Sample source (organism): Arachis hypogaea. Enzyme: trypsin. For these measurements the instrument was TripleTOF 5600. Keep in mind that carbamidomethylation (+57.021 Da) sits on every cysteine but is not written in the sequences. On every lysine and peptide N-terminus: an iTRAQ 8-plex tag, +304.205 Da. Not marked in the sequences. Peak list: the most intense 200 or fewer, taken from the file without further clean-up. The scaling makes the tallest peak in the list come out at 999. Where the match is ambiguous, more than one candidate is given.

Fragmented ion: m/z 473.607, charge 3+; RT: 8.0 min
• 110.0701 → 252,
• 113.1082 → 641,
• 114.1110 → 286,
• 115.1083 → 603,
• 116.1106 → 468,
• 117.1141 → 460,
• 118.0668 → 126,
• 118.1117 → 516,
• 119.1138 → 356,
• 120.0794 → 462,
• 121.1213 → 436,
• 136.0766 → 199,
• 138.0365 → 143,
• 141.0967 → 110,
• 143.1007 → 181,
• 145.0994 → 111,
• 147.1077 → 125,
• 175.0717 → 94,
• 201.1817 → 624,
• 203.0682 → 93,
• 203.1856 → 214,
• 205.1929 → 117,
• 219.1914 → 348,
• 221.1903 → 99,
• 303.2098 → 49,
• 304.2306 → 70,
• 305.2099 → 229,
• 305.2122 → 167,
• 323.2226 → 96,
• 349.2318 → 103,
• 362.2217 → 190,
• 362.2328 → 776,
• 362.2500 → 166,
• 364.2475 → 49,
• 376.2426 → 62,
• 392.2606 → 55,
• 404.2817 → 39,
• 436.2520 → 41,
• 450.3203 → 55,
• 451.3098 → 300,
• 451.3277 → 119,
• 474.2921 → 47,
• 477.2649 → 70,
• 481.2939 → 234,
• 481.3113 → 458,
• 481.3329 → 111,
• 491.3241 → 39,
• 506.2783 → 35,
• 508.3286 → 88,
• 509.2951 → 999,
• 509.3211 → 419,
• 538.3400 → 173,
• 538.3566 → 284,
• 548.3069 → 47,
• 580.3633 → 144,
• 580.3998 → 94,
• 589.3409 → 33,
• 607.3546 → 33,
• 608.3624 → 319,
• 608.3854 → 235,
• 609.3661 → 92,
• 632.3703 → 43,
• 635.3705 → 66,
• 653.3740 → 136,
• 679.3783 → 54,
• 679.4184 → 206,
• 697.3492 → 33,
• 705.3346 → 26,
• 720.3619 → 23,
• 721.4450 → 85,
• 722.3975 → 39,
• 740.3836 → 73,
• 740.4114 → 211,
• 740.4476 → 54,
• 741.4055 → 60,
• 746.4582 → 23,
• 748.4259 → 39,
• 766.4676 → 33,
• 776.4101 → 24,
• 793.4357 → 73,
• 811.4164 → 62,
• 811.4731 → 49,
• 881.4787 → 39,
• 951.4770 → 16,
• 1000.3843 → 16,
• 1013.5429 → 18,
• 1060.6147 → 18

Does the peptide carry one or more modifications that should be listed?
Yes, this peptide has deamidation on N6.

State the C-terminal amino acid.
K (lysine).

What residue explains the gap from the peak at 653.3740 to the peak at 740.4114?
The gap equals 87.0374 and corresponds to serine (S), which has a residue mass of 87.0320.

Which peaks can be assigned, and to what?
y1 +K at 451.31, y2 +S at 538.36, y3 +N(+0.98) at 653.37, y4 +S at 740.41, b1 +G at 362.23, b2 +F at 509.30, b3 +V at 608.36, b4 +A at 679.42, b6 +SN(+0.98) at 881.48, y3-H2O at 635.37, y4-H2O at 722.40, y5-H2O at 793.44, b5-H2O at 748.43, b7-NH3 at 951.48, a2 at 481.31, a3 at 580.36, intact tag at 305.21, tag reporter at 113.11, tag reporter at 114.11, tag reporter at 115.11, tag reporter at 116.11, tag reporter at 117.11, tag reporter at 118.11, tag reporter at 119.11, tag reporter at 121.12, b3 M+1 at 609.37

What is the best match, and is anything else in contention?
GFVASN(+0.98)SK
Posterior probability: 0.99